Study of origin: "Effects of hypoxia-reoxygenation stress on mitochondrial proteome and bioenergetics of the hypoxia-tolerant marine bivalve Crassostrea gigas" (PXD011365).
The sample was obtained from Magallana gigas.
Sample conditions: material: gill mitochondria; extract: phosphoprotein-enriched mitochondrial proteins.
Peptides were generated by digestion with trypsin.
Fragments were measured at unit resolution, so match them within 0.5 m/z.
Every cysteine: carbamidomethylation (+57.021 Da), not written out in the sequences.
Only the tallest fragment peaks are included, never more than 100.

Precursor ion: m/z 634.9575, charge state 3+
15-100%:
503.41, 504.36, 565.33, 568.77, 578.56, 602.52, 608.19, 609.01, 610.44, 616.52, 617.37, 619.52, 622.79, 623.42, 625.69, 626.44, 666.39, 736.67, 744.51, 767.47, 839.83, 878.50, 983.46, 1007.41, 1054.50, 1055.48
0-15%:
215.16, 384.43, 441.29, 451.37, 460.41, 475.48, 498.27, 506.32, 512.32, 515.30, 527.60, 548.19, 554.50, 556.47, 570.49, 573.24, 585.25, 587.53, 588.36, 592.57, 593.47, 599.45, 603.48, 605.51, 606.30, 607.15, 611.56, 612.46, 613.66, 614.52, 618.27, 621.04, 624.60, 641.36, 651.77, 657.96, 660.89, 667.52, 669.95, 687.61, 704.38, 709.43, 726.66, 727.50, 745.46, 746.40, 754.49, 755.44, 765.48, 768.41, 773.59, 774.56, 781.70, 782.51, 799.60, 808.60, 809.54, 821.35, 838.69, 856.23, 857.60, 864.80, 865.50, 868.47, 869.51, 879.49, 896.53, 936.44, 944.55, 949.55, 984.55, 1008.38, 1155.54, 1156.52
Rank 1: AWREDDYAETTNYLR
How sure: 0.99
Lower-ranked matches: none in contention
Modifications: none
Molecular formula: C83H119N23O29
Calculated monoisotopic mass: 1901.8544 Da
Precursor error: -2.0 ppm
Explained intensity: 25%
Backbone bonds with an ion: 9 of 14
Assigned peaks: y6²⁺ at 384.43; y3 at 451.37; b8²⁺ at 504.36; a4 at 515.30; y4 at 565.33; b9²⁺ at 568.77; b10²⁺ at 619.52; y10²⁺ at 623.42; y5 at 666.39; y5 13C at 667.52; b11²⁺ at 669.95; y6 at 767.47; y6 13C at 768.41; b13²⁺ at 808.60; b14²⁺ at 864.80; y7 at 896.53; b7 at 936.44; y8-H2O at 949.55; b8 at 1007.41; b8 13C at 1008.38